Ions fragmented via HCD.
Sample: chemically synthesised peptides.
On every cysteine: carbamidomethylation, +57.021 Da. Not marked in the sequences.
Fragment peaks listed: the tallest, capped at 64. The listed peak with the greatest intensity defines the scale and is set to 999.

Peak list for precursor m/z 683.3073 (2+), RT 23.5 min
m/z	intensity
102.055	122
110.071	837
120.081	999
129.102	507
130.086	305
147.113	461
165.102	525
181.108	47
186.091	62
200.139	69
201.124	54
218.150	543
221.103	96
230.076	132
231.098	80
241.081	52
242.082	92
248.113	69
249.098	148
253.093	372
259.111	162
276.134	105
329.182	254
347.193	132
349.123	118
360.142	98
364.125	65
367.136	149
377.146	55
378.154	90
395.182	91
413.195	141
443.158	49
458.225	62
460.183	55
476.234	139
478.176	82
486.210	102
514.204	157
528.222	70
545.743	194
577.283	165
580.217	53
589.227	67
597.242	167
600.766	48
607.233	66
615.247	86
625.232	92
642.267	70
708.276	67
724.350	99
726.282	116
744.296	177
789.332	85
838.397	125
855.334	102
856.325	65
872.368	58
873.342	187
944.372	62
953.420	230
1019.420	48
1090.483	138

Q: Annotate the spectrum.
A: immonium F (120.081), immonium H (110.071), y2 (218.150), y1-H2O (129.102), y1 (147.113), int(HD) (253.093), y1-NH3 (130.086), y3-H2O (329.182), y8 (953.420), y9++ (545.743), y5 (577.283), b2-NH3 (259.111), int(HDNF) (514.204), int(HDN) (367.136), b3 (413.195), y4 (476.234), y9 (1090.483), y3 (347.193), int(DN) (230.076), y7 (838.397), immonium E (102.055), b2 (276.134), y6 (724.350), int(TEE) (360.142), b5-NH3 (625.232), b3-H2O (395.182), b6 (789.332), int(TE) (231.098), b4 (528.222), b5 (642.267), y2-H2O (200.139), y4-H2O (458.225), b7-H2O (872.368), int(DNF) (377.146), y2-NH3 (201.124), b8 (1019.420), y10-H2O++ (600.766)

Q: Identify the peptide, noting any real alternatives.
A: FQHDNFTEEAK
Estimated confidence: almost certain
Next best: -

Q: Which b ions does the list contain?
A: b2, b3, b4, b5, b6 and b8.